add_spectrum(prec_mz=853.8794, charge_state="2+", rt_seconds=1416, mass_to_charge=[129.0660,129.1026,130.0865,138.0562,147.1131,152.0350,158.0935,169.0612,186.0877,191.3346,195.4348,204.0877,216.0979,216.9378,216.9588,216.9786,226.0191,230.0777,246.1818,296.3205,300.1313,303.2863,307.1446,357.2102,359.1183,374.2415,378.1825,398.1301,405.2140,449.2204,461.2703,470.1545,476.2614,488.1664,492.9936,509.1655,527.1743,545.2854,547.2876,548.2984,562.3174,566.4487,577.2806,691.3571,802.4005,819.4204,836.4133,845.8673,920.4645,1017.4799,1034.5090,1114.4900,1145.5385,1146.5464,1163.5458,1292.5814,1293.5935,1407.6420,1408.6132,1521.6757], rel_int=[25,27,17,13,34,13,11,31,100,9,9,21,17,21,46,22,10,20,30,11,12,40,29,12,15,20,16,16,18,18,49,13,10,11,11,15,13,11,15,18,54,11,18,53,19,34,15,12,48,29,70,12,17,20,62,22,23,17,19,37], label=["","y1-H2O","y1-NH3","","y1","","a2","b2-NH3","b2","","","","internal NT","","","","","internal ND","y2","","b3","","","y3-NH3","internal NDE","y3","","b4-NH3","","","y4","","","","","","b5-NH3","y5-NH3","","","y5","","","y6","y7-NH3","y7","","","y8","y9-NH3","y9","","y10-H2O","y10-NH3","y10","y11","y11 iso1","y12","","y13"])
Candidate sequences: {"GQNDEENTQETSQVK": 0.99}
Precursor mass error: +3.0 ppm
Intensity explained: 65%
Cleavages seen: 13 of 14
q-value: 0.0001
Source protein: ADP-ribose glycohydrolase MACROD2 (MACROD2, A1Z1Q3)
Taxon: Homo sapiens
Observed mass: 1705.744 Da

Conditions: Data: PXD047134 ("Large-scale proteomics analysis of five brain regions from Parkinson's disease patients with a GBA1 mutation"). The specimen is from Homo sapiens. Sample details: material: brain tissue; clinical group: idiopathic Parkinson's disease. Protein digestion was performed with trypsin. MS2 spectra: HCD, acquired on Q Exactive HF.